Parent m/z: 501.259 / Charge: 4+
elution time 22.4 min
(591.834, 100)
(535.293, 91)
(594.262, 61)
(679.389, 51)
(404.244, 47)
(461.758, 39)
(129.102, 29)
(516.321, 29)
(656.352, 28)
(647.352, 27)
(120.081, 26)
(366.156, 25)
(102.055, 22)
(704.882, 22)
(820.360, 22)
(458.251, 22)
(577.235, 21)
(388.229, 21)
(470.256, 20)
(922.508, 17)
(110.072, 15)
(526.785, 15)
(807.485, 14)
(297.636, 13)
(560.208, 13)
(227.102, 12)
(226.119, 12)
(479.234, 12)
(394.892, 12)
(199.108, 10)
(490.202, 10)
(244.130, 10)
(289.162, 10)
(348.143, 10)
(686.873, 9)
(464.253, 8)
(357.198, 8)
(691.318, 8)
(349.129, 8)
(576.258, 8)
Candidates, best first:
1. NNHIDPELFDKYKVNR (0.99)
Intensity explained: 89%
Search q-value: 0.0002
From protein: Citrate synthase (CPZ25_003670, A0A4P9C778)
Position in protein: 22-37
Taxon: Eubacterium maltosivorans
Identified fragments: 591.834 [y9++], 535.293 [y8++], 594.262 [b5], 679.389 [y5], 404.244 [y6++], 461.758 [y7++], 516.321 [y4], 656.352 [y10++], 647.352 [y10-H2O++], 120.081 [imm. F], 366.156 [b3], 102.055 [imm. E], 704.882 [y11++], 820.360 [b7], 577.235 [b5-NH3], 388.229 [y3], 470.256 [y11+++], 922.508 [y7], 110.072 [imm. H], 526.785 [y8-NH3++], 807.485 [y6], 297.636 [b5++], 227.102 [int PE], 479.234 [b4], 394.892 [y9+++], 199.108 [int PE-CO], 244.130 [int DK], 289.162 [y2], 348.143 [b3-H2O], 357.198 [y8+++], 691.318 [b6], 349.129 [b3-NH3], 576.258 [b5-H2O]

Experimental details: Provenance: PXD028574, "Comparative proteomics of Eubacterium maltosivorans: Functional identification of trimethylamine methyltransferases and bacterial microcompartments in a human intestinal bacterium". The sample was sourced from Eubacterium maltosivorans. Recorded for this sample: material: cells; medium: basal medium with 2.5 g/L peptone and 2.5 g/L yeast extract; time: late exponential phase. Proteins were subjected to digestion with trypsin. Measured on Orbitrap Exploris 480 (HCD).